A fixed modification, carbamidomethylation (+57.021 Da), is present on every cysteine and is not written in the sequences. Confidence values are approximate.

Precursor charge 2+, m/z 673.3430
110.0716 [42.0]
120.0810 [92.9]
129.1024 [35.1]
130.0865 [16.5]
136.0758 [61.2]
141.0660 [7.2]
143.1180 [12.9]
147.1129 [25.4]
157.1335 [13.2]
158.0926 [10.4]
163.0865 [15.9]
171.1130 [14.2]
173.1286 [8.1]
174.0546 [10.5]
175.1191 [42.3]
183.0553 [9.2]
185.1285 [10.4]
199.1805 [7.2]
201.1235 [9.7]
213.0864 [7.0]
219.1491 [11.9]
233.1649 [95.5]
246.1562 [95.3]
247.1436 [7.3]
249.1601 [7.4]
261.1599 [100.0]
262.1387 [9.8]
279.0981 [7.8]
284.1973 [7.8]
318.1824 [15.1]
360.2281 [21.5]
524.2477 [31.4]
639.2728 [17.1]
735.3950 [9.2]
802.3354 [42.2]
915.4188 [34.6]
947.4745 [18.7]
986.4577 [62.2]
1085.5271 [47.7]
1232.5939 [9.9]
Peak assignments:
120.0810 immonium F
136.0758 immonium Y
143.1180 internal VA-CO
157.1335 internal AL-CO
158.0926 y1-NH3+
171.1130 internal VA
175.1191 y1+
185.1285 internal AL
219.1491 internal FV-CO
233.1649 a2+
246.1562 y2+
247.1436 internal FV
261.1599 b2+
279.0981 internal YD
284.1973 internal VAL
318.1824 internal FVA
360.2281 b3+
524.2477 y4+
639.2728 y5+
802.3354 y6+
915.4188 y7+
986.4577 y8+
1085.5271 y9+
1232.5939 y10+
Leading candidate: IFVALYDYDAR
Assignment confidence: 0.99
Mods: none | Theoretical neutral mass: 1344.6714 Da | Explained intensity: 78% | Cleavages seen: 9 of 10 | Precursor neutral mass: 1344.671 Da

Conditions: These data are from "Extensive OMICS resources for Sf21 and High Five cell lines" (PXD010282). The study covers Spodoptera frugiperda and Trichoplusia ni. The sample: strain: Sf21; material: cells; extract: tryptic peptides, high pH reversed-phase prefractionated; method: MaxQuant Andromeda peak list, HCD FTMS. Protein cleavage by trypsin. Where isotope peaks gave a fragment's charge, it was converted to its singly charged m/z.